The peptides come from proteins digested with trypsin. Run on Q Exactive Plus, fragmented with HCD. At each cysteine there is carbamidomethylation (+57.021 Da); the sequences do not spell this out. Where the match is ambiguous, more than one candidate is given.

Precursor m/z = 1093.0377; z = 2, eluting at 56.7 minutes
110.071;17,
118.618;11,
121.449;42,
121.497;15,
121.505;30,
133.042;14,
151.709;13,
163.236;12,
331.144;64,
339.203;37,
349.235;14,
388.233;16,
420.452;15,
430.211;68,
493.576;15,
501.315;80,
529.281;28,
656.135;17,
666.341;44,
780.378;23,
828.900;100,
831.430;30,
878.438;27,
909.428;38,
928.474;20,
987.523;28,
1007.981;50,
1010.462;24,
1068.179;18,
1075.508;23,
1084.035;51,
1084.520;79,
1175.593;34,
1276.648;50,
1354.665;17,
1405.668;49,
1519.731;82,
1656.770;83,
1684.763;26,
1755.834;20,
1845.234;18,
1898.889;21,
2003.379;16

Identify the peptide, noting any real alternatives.
AVCVVHNETSTGVTNDIGGVR [near certain]

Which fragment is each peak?
828.900 -> y(16)++, 1656.770 -> y(16), 1519.731 -> y(15), 501.315 -> y(5), 1084.520 -> parent-NH3++, 430.211 -> b(4), 331.144 -> b(3), 1084.035 -> parent-H2O++, 1276.648 -> y(13), 1007.981 -> y(19)++, 1405.668 -> y(14), 666.341 -> b(6), 909.428 -> b(8), 1175.593 -> y(12), 831.430 -> y(8), 529.281 -> b(5), 987.523 -> y(10), 878.438 -> y(17)++, 1684.763 -> b(16), 1010.462 -> b(9), 780.378 -> b(7), 1755.834 -> y(17), 110.071 -> immonium H, 1354.665 -> b(13), 388.233 -> y(4), 133.042 -> immonium C(cam)